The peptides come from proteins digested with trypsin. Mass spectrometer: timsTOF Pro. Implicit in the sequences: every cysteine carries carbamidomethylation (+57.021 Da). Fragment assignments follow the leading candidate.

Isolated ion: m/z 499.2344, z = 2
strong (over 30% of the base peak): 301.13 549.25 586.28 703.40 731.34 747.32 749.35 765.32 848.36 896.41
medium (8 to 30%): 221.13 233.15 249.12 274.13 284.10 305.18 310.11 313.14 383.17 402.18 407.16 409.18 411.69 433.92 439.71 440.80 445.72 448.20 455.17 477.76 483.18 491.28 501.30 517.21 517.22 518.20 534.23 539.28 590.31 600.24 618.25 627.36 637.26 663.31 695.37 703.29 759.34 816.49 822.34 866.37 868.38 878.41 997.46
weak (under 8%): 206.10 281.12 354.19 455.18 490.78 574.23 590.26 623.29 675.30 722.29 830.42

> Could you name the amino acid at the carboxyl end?
Leucine or isoleucine, written L/I.

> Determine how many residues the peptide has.
It contains 8 residues.

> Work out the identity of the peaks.
y2 +TL at 233.15, y5 +HTD at 586.28, y6 +Y at 749.35, y7 +F at 896.41, b2 +TF at 249.12, b4 +YH at 549.25, b6 +TD at 765.32, b6^2 at 383.17, b7 +T at 866.37, y6-H2O at 731.34, y7-H2O at 878.41, y7-H2O^2 at 439.71, b6-H2O at 747.32, b7-H2O at 848.36, a2 at 221.13, prec at 997.46, internal-YH at 301.13, internal-YHT at 402.18, internal-FYH at 448.20, internal-YHTD at 517.21

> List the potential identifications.
TFYHTDTL (99%)

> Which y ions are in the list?
y2, y5, y6 and y7.

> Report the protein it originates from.
D-xylonolactone lactonase (xylC, Q9A9Z1), residues 155 to 162.

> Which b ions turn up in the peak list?
b2, b4, b6 and b7.

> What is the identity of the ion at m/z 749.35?
The ion observed at m/z 749.35 is y6. It represents the last 6 residues (YHTDTL), charge 1+.